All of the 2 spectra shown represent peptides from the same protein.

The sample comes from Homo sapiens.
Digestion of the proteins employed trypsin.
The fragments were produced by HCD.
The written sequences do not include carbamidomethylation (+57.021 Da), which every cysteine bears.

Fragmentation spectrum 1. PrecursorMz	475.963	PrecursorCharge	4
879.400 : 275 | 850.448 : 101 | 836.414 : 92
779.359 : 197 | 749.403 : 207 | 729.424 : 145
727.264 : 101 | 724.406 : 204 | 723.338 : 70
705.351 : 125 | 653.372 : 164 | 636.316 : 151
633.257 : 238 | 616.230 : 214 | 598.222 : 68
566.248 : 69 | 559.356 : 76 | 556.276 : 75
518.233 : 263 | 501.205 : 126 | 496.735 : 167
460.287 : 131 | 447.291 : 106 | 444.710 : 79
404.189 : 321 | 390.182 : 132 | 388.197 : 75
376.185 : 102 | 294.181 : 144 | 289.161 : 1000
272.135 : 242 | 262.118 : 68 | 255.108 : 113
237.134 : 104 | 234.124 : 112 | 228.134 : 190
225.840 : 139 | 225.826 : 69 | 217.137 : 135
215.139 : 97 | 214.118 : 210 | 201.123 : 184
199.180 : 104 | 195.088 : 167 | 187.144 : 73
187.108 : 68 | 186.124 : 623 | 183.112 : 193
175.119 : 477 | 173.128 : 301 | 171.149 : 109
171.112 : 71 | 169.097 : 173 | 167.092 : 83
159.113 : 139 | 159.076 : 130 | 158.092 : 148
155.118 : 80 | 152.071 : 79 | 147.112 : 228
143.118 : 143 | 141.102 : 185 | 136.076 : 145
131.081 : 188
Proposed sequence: NVGHSFHVNFEDNDNR
Posterior probability: 99%
Alternatives: none
Explained peaks: 289.16 [y2] | 186.12 [a2] | 175.12 [y1] | 404.19 [y3] | 518.23 [y4] | 272.14 [y2-NH3] | 633.26 [y5] | 616.23 [y5-NH3] | 214.12 [b2] | 779.36 [b7] | 496.74 [b9++] | 195.09 [GH internal] | 158.09 [y1-NH3] | 390.18 [b7++] | 501.21 [y4-NH3] | 234.12 [NF-CO internal] | 237.13 [HV internal] | 167.09 [GH-CO internal] | 262.12 [NF internal]

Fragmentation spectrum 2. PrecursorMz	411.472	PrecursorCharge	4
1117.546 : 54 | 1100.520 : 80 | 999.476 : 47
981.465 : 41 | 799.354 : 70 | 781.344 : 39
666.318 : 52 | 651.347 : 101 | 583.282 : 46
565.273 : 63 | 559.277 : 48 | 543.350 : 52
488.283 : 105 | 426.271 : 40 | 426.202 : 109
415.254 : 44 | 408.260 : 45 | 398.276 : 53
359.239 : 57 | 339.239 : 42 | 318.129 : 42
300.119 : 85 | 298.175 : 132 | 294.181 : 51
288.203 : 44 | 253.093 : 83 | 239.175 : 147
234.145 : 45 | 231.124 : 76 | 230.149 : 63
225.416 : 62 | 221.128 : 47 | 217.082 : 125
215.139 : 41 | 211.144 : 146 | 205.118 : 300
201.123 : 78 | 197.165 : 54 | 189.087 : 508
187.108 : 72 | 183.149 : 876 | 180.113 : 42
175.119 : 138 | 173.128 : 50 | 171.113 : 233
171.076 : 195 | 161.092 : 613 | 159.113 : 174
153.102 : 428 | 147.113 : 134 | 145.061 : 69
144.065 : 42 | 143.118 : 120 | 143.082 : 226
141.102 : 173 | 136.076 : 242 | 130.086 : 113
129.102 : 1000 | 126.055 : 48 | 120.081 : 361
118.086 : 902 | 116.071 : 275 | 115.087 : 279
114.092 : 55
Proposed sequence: TSETKHDTSLKPISV
Posterior probability: 99%
Alternatives: none
Explained peaks: 118.09 [y1] | 161.09 [a2] | 189.09 [b2] | 205.12 [y2] | 171.08 [b2-H2O] | 298.18 [PIS internal] | 300.12 [b3-H2O] | 1100.52 [b10] | 187.11 [y2-H2O] | 799.35 [b7] | 666.32 [b6-H2O] | 543.35 [y5] | 415.25 [y4] | 339.24 [LKP internal] | 318.13 [b3] | 426.27 [SLKP internal] | 781.34 [b7-H2O]

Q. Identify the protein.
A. Carbonic anhydrase 1 (CA1, P00915).

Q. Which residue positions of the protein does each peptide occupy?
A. TSETKHDTSLKPISV (36-50), NVGHSFHVNFEDNDNR (62-77).

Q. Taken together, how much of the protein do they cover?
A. Coverage 12% (31/261 residues).